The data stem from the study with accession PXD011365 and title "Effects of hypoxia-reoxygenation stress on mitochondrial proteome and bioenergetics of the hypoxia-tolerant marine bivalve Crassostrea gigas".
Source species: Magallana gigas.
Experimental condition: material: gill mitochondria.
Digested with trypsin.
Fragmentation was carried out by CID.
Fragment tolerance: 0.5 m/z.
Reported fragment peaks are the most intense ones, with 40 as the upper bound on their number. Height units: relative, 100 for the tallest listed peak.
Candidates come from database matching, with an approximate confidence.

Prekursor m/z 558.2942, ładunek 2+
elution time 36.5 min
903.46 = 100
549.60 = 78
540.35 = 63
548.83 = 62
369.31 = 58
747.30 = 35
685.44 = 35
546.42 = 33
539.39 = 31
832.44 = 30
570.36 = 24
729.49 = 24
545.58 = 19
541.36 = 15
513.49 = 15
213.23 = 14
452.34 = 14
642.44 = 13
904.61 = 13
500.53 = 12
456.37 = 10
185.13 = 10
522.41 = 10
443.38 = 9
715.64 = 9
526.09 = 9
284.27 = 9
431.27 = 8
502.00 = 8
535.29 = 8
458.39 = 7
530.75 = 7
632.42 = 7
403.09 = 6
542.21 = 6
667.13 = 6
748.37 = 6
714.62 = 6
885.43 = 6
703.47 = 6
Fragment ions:
y3+ +PPR 369.31
y4+ +S 456.37
y5+ +G 513.49
y6+ +G 570.36
y7+ +D 685.44
y8+ +F 832.44
y9+ +A 903.46
y9++ 452.34
y10++ +V 502.00
b2+ +IV 213.23
b3+ +A 284.27
b4+ +F 431.27
b5+ +D 546.42
b8+ +GGS 747.30
y9-H2O+ 885.43
y9-H2O++ 443.38
b7-H2O+ 642.44
b8-H2O+ 729.49
a2+ 185.13
a7+ 632.42
parent-H2O++ 549.60
b8+ iso1 748.37
y9+ iso1 904.61
Ranked matches:
#1 IVAFDGGSPPR (confidence 0.99)
Monoisotopic mass: 1114.5771 Da; Mass error: -2.9 ppm; Explained intensity: 67%; Cleavages seen: 8 of 10; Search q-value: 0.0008; Measured neutral mass: 1114.574 Da